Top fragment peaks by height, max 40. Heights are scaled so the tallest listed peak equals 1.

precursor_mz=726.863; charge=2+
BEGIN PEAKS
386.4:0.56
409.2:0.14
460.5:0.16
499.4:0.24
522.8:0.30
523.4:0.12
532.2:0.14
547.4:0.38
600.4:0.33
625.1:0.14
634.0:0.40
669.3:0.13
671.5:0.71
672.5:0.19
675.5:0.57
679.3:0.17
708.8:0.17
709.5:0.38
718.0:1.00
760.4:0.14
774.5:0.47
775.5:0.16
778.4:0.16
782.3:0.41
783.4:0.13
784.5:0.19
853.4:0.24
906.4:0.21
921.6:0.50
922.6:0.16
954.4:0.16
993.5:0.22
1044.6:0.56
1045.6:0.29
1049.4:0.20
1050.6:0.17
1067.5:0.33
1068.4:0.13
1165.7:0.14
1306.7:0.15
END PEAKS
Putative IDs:
1) GETDEFVQSTVIK | 99%
Formula: C63H101N15O24
Calculated mass: 1451.7144 Da
Neutral mass: 1451.711 Da
Order not shown by the fragments: G1-E2, T10-I12
Interpreted peaks: 460.5 (y4+), 532.2 (b5+), 547.4 (y5+), 625.1 (y11-H2O++), 634.0 (y11++), 675.5 (y6+), 679.3 (b6+), 718.0 (p-H2O++), 760.4 (b7-H2O+), 774.5 (y7+), 775.5 (y7+ 13C), 778.4 (b7+), 906.4 (b8+), 921.6 (y8+), 922.6 (y8+ 13C), 993.5 (b9+), 1050.6 (y9+), 1165.7 (y10+), 1306.7 (b12+)

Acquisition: Species listed for the study: Bathymodiolus thermophilus and Bathymodiolus azoricus. Conditions of this sample: material: gill tissue. The peptides come from proteins digested with trypsin. The fragment scans are low resolution (about ±0.5 m/z).